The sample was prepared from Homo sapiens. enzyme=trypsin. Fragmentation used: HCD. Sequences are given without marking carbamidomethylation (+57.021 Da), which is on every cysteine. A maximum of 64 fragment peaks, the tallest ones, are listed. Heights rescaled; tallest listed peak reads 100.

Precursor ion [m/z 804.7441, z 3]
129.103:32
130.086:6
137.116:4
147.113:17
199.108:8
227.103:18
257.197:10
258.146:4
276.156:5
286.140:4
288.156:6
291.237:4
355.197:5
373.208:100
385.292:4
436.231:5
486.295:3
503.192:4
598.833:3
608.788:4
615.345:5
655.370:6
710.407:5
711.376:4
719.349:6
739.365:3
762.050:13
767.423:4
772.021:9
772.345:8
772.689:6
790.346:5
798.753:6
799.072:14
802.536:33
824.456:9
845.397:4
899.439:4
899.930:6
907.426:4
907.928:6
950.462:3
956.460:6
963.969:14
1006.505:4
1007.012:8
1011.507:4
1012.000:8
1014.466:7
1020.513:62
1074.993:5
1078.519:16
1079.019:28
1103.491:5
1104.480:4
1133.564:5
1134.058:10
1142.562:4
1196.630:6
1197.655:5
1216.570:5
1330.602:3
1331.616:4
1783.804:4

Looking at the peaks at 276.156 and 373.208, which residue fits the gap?
It works out to 97.052, which fits proline (P) (residue mass 97.053).

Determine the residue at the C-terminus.
K = lysine.

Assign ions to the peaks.
147.113  y1+
276.156  y2+
373.208  y3+
486.295  y4+
598.833  y11++
655.370  y12++
899.439  y16++
1014.466  y18++
1078.519  y19++
719.349  y19+++
1142.562  y20++
762.050  y20+++
257.197  b2+
129.103  b2++
385.292  b3+
615.345  b5+
845.397  b7+
1103.491  b9+
1216.570  b10+
608.788  b10++
1330.602  b12+
907.426  b16++
963.969  b17++
1020.513  b18++
1133.564  b20++
130.086  y1-NH3+
258.146  y2-H2O+
355.197  y3-H2O+
710.407  y6-H2O+
711.376  y13-NH3++
1134.058  y20-NH3++
1011.507  b18-H2O++
1012.000  b18-NH3++
799.072  precursor-NH3+++
199.108  internal PE-CO
227.103  internal PE
907.928  b16++ isotope
1079.019  y19++ isotope
1331.616  b12+ isotope

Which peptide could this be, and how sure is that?
1. KKKDDDDEEIGGPKEELIPEK [almost certain, 99%]